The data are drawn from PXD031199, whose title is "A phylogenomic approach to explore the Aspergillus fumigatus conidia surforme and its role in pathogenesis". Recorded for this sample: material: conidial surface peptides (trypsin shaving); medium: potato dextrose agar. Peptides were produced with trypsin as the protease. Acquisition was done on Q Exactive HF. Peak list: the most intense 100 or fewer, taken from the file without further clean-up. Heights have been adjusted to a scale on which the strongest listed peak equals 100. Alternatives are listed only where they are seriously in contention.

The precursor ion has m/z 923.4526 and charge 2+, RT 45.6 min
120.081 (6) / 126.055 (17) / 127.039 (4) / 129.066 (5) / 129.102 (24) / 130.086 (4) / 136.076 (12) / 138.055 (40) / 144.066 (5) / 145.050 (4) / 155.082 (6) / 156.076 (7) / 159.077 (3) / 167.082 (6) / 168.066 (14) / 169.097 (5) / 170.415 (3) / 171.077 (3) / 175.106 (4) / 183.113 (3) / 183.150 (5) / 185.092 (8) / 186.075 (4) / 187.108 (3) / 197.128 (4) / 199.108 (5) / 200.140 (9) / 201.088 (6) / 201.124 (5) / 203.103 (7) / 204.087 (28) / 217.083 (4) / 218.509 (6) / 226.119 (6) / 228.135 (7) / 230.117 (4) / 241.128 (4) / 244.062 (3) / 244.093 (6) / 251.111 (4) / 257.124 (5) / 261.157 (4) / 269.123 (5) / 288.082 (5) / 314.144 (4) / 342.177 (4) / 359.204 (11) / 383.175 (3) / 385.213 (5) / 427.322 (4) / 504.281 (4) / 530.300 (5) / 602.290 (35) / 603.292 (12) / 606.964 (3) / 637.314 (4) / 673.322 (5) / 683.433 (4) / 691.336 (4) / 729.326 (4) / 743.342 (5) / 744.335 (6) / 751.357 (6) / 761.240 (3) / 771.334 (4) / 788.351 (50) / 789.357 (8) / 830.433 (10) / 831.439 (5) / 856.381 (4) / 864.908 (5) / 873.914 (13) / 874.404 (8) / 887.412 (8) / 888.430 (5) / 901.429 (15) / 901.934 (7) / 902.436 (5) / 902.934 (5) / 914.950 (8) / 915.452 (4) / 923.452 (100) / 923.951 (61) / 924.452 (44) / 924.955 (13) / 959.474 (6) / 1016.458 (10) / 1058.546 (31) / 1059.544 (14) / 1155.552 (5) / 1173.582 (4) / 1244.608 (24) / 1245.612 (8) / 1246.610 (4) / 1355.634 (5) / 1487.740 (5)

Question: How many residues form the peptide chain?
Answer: 16 residues in total.

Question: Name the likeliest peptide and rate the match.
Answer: TTRQDADVEREAENLV (prob. 99%)

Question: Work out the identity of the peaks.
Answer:
830.433 y_7
959.474 y_8
1058.546 y_9
1173.582 y_10
1244.608 y_11
203.103 b_2
359.204 b_3
602.290 b_5
673.322 b_6
788.351 b_7
887.412 b_8
1016.458 b_9
751.357 b_13^2
864.908 b_15^2
185.092 b_2-H2O
342.177 b_3-NH3
771.334 b_7-NH3
1155.552 b_10-NH3
1355.634 b_12-NH3
856.381 b_15-NH3^2
175.106 a_2
914.950 prec-NH3^2
923.452 prec^2
603.292 b_5 M+1
789.357 b_7 M+1
831.439 y_7 M+1
915.452 prec-NH3^2 M+1
923.951 prec^2 M+1
924.452 prec^2 M+2
924.955 prec^2 M+3
1059.544 y_9 M+1
1245.612 y_11 M+1
1246.610 y_11 M+2

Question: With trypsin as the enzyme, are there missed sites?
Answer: Missed cleavages: 2; C-terminal to R3 and R10.

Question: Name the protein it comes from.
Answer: Probable NAD(P)H-dependent D-xylose reductase xyl1 (ALT_8268, A0AAN4PQA0, Aspergillus lentulus), residues 622 to 637; the same sequence is also encoded elsewhere (other genes: 2).